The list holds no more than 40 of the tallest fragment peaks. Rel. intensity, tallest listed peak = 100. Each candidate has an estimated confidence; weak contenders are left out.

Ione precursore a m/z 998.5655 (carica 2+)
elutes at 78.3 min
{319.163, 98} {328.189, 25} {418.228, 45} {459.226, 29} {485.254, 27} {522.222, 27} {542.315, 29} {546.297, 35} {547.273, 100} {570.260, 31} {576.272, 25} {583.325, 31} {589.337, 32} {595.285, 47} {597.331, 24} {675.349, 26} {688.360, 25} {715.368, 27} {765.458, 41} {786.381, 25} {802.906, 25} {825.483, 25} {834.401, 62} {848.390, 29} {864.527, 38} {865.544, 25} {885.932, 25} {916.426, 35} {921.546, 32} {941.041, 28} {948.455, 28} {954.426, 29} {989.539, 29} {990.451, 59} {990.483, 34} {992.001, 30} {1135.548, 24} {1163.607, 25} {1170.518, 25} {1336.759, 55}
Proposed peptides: no peptide assigned
Neutral mass: 1995.116 Da

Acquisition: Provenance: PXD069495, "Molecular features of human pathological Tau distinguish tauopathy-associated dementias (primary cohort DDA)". The biological source of the sample is Homo sapiens. Conditions of this sample: material: cerebral cortex; clinical group: Alzheimer disease; extract: sarkosyl-insoluble fraction. Cleavage enzyme: trypsin. MS/MS acquired on timsTOF Pro.